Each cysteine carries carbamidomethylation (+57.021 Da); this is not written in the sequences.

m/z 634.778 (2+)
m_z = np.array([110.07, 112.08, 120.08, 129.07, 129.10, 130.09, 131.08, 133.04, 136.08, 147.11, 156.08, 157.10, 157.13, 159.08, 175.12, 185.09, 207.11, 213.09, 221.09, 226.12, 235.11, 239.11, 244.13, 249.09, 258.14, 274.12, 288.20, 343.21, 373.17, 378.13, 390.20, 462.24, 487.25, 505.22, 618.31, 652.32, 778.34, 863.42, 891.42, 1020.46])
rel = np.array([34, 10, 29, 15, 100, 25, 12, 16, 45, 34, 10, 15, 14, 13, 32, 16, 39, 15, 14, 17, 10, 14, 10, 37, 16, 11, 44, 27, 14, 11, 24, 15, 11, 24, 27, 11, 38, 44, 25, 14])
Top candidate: M[Oxidation]TELCLDNEK, probability 99%
Modifications: oxidation on M1
Elemental formula: C50H85N13O21S2
Calculated monoisotopic mass: 1267.5424 Da
Share of listed intensity explained: 47%
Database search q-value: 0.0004
Order not fixed by the main ion series: M1-T2, N8-E9
Ions assigned: y1-H2O 129.10, y1-NH3 130.09, imm(C(cam)) 133.04, y1 147.11, b2-CH4SO 185.09, a2 221.09, b2 249.09, y2-H2O 258.14, y3-NH3 373.17, b3 378.13, y3 390.20, y4 505.22, y5 618.31, y6 778.34, y7 891.42, y8 1020.46

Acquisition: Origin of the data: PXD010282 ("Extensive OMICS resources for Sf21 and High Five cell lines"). The study's record names Spodoptera frugiperda and Trichoplusia ni. Sample details: strain: Sf21; material: cells; extract: tryptic peptides, high pH reversed-phase prefractionated; method: MaxQuant Andromeda peak list, HCD FTMS. The proteins underwent trypsin digestion. The peak lists were processed by MaxQuant, which moves fragments of known charge to their 1+ m/z.